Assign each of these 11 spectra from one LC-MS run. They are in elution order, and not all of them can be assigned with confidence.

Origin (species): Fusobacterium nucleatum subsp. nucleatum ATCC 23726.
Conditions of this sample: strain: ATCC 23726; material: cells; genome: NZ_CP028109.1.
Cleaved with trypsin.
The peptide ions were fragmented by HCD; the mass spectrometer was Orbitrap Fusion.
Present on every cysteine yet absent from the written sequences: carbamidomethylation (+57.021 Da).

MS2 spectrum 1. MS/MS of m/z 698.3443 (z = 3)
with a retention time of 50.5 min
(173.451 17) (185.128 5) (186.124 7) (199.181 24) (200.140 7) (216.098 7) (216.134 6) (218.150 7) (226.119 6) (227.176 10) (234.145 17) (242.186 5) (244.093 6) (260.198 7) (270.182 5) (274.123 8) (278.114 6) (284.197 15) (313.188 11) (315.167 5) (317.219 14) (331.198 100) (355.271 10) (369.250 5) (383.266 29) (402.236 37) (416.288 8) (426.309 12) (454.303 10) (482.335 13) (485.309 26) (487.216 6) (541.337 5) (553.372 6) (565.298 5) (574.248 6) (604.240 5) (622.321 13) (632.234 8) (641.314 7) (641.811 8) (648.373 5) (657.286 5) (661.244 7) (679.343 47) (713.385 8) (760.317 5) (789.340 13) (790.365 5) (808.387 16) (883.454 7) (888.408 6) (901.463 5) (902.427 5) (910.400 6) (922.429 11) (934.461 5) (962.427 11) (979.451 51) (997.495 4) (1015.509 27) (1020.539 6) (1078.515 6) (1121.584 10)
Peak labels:
y2 +SK 234.145
y3 +P 331.198
y4 +A 402.236
y5 +Y 565.298
y6 +G 622.321
y7 +G 679.343
y8 +E 808.387
y9 +N 922.429
y10 +G 979.451
y11 +V 1078.515
b2 +IL 227.176
b3 +K 355.271
b4 +A 426.309
b5 +N[Deamidated] 541.337
b7 +GD 713.385
b9 +ST 901.463
b10 +N 1015.509
y2-H2O 216.134
y3-H2O 313.188
y10-NH3 962.427
b9-H2O 883.454
b10-H2O 997.495
a2 199.181
internal KA 200.140
internal TN 216.098
internal LK 242.186
internal NE 244.093
internal GGY 278.114
internal KAN[Deamidated] 315.167
Potential peptides:
1. ILKAN[Deamidated]GDSTNVGNEGGYAPSK: secure, 98%
PTMs: deamidation on N5

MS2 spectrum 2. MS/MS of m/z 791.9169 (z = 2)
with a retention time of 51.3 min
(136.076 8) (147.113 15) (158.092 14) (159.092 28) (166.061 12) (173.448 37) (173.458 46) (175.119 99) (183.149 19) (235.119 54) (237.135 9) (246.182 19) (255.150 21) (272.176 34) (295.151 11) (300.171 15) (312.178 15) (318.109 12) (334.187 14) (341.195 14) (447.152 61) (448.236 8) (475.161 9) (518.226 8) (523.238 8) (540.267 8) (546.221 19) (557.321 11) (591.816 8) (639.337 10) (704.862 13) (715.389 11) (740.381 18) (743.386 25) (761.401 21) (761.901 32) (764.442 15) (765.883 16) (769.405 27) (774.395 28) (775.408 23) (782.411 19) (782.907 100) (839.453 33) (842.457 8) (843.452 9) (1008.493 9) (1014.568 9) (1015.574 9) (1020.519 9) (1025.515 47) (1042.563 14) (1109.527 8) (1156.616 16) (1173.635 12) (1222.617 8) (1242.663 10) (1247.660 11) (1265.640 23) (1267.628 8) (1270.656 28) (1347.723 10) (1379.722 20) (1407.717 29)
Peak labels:
y1 +R 175.119
y2 +H 312.178
y4 +NN 540.267
y5 +V 639.337
y6 +T 740.381
y7 +V 839.453
y9 +GE 1025.515
b2 +WL 300.171
b4 +TR 557.321
b6 +GE 743.386
b7 +V 842.457
b9 +TV 1042.563
b10 +N 1156.616
b11 +N 1270.656
b12 +H 1407.717
y1-NH3 158.092
y2-NH3 295.151
y4-NH3 523.238
y9-NH3 1008.493
y11-NH3 1265.640
a2 272.176
a6 715.389
a11 1242.663
a12 1379.722
precursor-H2O 2+ 782.411
precursor-NH3 2+ 782.907
imm W 159.092
Potential peptides:
1. WLTRGEVTVNNHR at M+1: secure, 99%
PTMs: none

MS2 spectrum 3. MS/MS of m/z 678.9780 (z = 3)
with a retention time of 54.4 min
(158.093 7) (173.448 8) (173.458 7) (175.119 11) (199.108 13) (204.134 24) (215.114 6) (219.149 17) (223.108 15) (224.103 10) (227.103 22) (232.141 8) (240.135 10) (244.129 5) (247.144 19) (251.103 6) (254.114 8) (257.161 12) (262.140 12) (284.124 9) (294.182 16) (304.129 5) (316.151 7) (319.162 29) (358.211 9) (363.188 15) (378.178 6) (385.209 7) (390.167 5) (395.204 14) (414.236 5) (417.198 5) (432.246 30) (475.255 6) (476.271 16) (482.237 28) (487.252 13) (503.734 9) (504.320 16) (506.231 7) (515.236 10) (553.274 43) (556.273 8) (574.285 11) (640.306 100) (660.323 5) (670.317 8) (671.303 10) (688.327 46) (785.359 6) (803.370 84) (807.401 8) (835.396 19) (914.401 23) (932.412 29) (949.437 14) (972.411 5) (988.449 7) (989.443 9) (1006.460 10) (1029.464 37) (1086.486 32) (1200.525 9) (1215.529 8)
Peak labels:
y1 +R 175.119
y2 +G 232.141
y3 +Y 395.204
y4 +S 482.237
y5 +A 553.274
y6 +S 640.306
y7 +Y 803.370
y8 +E 932.412
y9 +P 1029.464
y9 2+ 515.236
y10 +G 1086.486
y11 +N 1200.525
b2 +NK[Methyl] 257.161
b3 +T 358.211
b4 +E 487.252
b4 2+ 244.129
b5 +S 574.285
b6 +N 688.327
b7 +F 835.396
b8 +N 949.437
b9 +G 1006.460
b9 2+ 503.734
y1-NH3 158.093
y2-NH3 215.114
y3-NH3 378.178
y7-H2O 785.359
y8-H2O 914.401
y9-H2O 2+ 506.231
b2-NH3 240.135
b5-H2O 556.273
b6-H2O 670.317
b6-NH3 671.303
b9-H2O 988.449
b9-NH3 989.443
b11-NH3 1215.529
a7 807.401
internal PE-CO 199.108
internal YS-CO 223.108
internal PE 227.103
internal YS 251.103
internal GPE 284.124
internal PEY 390.167
Potential peptides:
1. NK[Methyl]TESNFNGPEYSASYGR: probable, 90%
PTMs: methylation on K2

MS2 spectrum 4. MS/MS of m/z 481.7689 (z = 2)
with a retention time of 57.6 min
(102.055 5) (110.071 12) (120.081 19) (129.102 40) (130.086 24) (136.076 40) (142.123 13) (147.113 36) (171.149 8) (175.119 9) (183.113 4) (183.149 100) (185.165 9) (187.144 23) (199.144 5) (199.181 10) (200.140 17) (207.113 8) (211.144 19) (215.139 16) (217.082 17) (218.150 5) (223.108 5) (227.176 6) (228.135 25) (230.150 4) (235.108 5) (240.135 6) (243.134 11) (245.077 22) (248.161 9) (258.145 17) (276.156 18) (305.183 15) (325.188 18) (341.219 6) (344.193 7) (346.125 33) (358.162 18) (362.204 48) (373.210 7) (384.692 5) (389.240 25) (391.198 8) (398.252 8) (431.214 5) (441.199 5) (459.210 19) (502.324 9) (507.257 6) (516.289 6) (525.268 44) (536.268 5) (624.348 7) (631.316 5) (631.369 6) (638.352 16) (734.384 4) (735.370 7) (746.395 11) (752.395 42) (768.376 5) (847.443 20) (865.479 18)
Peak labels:
y1 +K 147.113
y2 +E 276.156
y3 +L 389.240
y4 +I 502.324
y5 +E 631.369
y6 +D 746.395
y7 +T 847.443
b2 +IT 215.139
b4 +DE 459.210
y1-H2O 129.102
y1-NH3 130.086
y2-H2O 258.145
b4-H2O 441.199
a2 187.144
a4 431.214
internal TDE 346.125
internal DEI 358.162
imm E 102.055
Potential peptides:
1. ITDEILEK at M+2: secure, 99%
PTMs: none

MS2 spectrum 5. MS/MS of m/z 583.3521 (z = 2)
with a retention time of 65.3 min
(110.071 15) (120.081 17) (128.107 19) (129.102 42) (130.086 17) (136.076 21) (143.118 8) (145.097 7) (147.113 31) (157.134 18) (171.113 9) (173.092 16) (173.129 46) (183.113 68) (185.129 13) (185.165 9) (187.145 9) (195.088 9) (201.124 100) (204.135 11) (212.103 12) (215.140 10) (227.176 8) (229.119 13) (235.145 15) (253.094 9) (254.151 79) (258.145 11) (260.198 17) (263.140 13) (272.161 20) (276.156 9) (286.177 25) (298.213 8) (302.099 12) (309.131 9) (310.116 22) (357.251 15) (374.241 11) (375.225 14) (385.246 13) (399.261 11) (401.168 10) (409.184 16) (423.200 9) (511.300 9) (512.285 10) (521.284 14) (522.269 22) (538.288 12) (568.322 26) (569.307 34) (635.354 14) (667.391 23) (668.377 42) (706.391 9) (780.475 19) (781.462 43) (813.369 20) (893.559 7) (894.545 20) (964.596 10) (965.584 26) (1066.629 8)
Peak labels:
y1 +K 147.113
y2 +I 260.198
y3 +N[Deamidated] 375.225
y4 +H 512.285
y5 +G 569.307
y6 +V 668.377
y7 +L 781.462
y8 +L 894.545
y9 +A 965.584
y10 +T 1066.629
b2 +VT 201.124
b3 +A 272.161
b4 +L 385.246
y1-H2O 129.102
y1-NH3 130.086
b2-H2O 183.113
b3-H2O 254.151
a2 173.129
a4 357.251
internal TA-CO 145.097
internal AL-CO 157.134
internal TA 173.092
internal AL 185.129
internal GH 195.088
internal LL 227.176
internal N[Deamidated]I 229.119
internal HN[Deamidated] 253.094
internal TAL 286.177
internal ALL 298.213
internal GHN[Deamidated] 310.116
internal TALL 399.261
internal VGHN[Deamidated] 409.184
internal GHN[Deamidated]I 423.200
imm H 110.071
Potential peptides:
1. VTALLVGHN[Deamidated]IK: probable, 90%
PTMs: deamidation on N9

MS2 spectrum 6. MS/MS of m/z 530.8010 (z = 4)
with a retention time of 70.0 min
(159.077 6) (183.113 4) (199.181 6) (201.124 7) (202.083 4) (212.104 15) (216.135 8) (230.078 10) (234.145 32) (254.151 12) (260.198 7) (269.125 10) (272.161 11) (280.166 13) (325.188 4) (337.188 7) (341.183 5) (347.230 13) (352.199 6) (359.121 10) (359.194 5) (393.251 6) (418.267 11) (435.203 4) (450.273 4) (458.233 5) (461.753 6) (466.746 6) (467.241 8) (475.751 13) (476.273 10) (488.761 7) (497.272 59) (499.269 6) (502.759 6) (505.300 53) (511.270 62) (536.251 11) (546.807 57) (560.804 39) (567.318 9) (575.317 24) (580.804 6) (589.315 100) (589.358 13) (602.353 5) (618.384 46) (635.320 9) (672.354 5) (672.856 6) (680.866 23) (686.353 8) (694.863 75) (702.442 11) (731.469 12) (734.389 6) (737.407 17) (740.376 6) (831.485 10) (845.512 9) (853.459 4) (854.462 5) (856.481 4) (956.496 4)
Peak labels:
y2 +SK 234.145
y3 +L 347.230
y4 +A 418.267
y5 +S 505.300
y6 +I 618.384
y7 +I 731.469
y8 +N 845.512
b9 2+ 475.751
b10 2+ +A 511.270
b10 3+ 341.183
b11 2+ +V 560.804
b12 2+ +G 589.315
b14 2+ +PN 694.863
y2-H2O 216.135
y4-NH3 2+ 201.124
b9-H2O 2+ 466.746
b9-NH3 2+ 467.241
b10-NH3 2+ 502.759
b12-NH3 2+ 580.804
b14-NH3 2+ 686.353
internal TG 159.077
internal GGS 202.083
internal PN 212.104
internal VGP 254.151
internal GPN 269.125
internal ISA 272.161
internal PNI 325.188
internal SALS 359.194
Potential peptides:
1. RTHRPTGGSAVGPNIISALSK at M+1: secure, 99%
PTMs: none

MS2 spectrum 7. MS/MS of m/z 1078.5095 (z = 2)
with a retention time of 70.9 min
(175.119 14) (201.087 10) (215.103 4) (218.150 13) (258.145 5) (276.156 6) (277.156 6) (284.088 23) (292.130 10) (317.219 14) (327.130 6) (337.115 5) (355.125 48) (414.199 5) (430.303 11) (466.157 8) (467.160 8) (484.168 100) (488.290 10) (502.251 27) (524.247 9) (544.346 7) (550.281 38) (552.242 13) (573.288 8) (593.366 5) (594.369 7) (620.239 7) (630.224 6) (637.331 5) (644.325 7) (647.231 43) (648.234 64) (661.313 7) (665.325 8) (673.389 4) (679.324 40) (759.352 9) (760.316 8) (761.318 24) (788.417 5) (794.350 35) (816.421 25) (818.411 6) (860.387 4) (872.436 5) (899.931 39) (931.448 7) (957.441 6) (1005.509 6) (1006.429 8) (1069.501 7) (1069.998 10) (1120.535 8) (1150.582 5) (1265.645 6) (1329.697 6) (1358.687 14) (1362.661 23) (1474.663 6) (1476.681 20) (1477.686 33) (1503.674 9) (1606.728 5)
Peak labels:
y1 +R 175.119
y4 +PFM 550.281
y5 +E 679.324
y6 +D 794.350
y8 +PN[Deamidated] 1006.429
y15 2+ 899.931
y16 2+ +D 957.441
b5 552.242
b6 +I 665.325
b10 1150.582
b12 +PN[Deamidated] 1362.661
b13 +D 1477.686
b14 +E 1606.728
y5-H2O 661.313
y12-NH3 1474.663
a5 524.247
a6 637.331
precursor-H2O 2+ 1069.501
precursor-NH3 2+ 1069.998
Potential peptides:
1. LEDGHITVERPN[Deamidated]DEPFMR: secure, 99%
PTMs: deamidation on N12

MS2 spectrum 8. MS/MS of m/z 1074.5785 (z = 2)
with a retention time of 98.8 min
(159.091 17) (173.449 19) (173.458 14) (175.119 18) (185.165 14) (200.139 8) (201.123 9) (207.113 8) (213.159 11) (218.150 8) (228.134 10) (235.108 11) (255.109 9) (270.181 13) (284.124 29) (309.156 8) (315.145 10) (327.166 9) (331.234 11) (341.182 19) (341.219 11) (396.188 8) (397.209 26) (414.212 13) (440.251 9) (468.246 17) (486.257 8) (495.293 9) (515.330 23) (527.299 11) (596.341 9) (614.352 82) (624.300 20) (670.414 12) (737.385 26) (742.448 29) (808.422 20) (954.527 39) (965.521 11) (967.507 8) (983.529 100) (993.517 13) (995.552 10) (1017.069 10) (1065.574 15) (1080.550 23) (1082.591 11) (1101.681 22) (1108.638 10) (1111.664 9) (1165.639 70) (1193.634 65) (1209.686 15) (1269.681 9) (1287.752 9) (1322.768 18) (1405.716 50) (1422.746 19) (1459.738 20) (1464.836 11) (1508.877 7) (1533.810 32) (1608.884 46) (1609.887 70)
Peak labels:
y2 +AK 218.150
y3 +L 331.234
y6 +PGE 614.352
y7 +K 742.448
y9 +PD 954.527
b8 993.517
b9 +S 1080.550
b10 +I 1193.634
b12 +PD 1405.716
b13 +K 1533.810
y2-H2O 200.139
y2-NH3 201.123
y6-H2O 596.341
b2-NH3 255.109
a8 965.521
a10 1165.639
precursor-NH3 2+ 1065.574
internal PGE 284.124
internal PDK 341.182
internal PGEL 397.209
internal PGELA 468.246
internal PDKPGE 624.300
Potential peptides:
1. DRIFNFTVSIPDKPGELAK at M+1: probable, 90%
PTMs: none

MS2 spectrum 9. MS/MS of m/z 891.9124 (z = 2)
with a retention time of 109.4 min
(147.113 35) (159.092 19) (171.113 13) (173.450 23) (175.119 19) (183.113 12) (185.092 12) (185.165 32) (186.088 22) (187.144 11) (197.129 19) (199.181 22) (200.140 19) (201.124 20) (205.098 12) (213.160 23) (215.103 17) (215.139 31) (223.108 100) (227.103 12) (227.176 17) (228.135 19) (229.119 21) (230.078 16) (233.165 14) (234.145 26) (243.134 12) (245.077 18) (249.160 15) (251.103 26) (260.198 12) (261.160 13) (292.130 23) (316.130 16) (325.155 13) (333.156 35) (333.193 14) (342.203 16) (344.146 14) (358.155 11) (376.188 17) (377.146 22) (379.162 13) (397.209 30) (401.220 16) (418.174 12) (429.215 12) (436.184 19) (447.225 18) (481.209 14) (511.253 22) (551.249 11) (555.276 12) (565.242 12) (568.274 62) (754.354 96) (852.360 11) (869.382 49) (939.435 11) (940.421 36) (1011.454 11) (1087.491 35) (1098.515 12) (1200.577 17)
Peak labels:
y1 +K 147.113
y2 +S 234.145
y3 +Y 397.209
y4 +N 511.253
y5 +G 568.274
y6 +W 754.354
y7 +N[Deamidated] 869.382
y8 +A 940.421
y9 +F 1087.491
y10 +I 1200.577
b2 +SY 251.103
b3 +Q 379.162
b4 +G 436.184
y5-NH3 551.249
y7-NH3 852.360
b4-H2O 418.174
b5-H2O 565.242
b9-H2O 1011.454
a2 223.108
internal QG 186.088
internal GF 205.098
internal FI-CO 233.165
internal FI 261.160
internal YQ 292.130
internal QGF 333.156
internal WGN 358.155
internal IFAN[Deamidated] 447.225
imm W 159.092
Potential peptides:
1. SYQGFIFAN[Deamidated]WGNYSK: secure, 99%
PTMs: deamidation on N9

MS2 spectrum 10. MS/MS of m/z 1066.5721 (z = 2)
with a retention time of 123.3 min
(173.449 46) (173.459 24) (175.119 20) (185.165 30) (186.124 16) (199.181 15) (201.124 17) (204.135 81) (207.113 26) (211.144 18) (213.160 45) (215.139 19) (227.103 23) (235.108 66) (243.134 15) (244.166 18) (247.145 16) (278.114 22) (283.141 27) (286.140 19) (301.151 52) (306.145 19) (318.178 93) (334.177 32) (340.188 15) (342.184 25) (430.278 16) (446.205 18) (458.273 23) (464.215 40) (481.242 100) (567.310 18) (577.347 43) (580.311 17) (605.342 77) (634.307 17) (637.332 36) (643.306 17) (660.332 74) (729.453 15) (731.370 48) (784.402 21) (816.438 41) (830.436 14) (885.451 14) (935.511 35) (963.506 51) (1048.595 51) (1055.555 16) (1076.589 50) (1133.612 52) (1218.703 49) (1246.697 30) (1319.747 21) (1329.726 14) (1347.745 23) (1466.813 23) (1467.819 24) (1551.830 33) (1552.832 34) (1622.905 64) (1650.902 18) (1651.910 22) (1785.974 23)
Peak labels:
y2 +GK 204.135
y3 +N 318.178
y4 +Y 481.242
y5 +V 580.311
y6 +G 637.332
y7 +F 784.402
y8 +T 885.451
y10 +GL 1055.555
b4 458.273
b5 +F 605.342
b7 +PN 816.438
b8 +F 963.506
b9 +I 1076.589
b10 +G 1133.612
b10 2+ 567.310
b11 +L 1246.697
b12 +T 1347.745
b14 +FG 1551.830
b15 +V 1650.902
y2-H2O 186.124
y3-NH3 301.151
y4-NH3 464.215
b12-H2O 1329.726
a4 430.278
a5 577.347
a8 935.511
a9 1048.595
a11 1218.703
a12 1319.747
a15 1622.905
internal TI 215.139
internal YN 278.114
internal TFG 306.145
b14 M+1 1552.832
b15 M+1 1651.910
Potential peptides:
1. RSTIFPNFIGLTFGVYNGK at M+1: secure, 99%
PTMs: none

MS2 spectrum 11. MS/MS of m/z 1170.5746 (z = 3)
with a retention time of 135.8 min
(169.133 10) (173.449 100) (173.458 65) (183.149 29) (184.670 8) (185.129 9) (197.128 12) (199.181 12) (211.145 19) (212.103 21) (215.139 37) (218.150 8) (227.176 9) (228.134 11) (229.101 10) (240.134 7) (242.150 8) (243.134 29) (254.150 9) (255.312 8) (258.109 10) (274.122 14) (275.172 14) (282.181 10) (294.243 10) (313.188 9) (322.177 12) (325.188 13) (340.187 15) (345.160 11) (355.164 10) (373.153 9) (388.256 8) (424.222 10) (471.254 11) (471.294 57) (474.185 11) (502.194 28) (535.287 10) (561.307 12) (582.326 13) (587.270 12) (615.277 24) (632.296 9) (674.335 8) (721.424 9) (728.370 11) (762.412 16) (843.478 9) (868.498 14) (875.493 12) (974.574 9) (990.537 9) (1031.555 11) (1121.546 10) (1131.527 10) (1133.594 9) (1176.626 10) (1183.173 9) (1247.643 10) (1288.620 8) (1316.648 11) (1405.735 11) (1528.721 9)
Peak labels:
y2 +AK 218.150
y3 +G 275.172
y5 +PV 471.294
y8 +MIQ 843.478
y9 +F 990.537
y11 +QE 1247.643
b2 +EL 243.134
b3 +P 340.187
y6-NH3 582.326
b3-H2O 322.177
a2 215.139
internal VGA 228.134
internal PVG 254.150
internal QPV 325.188
Potential peptides:
1. ELPLPM[Oxidation]MNILN[Deamidated]GGAHADSAVDVQEFMIQPVGAK: uncertain, 60%
2. ELPLPM[Oxidation]MN[Deamidated]ILNGGAHADSAVDVQEFMIQPVGAK: outside chance, 20%
3. ELPLPM[Oxidation]MNILNGGAHADSAVDVQEFMIQPVGAK at M+1: outside chance, 5%
4. ELPLPMM[Oxidation]NILNGGAHADSAVDVQEFMIQPVGAK at M+1: outside chance, 5%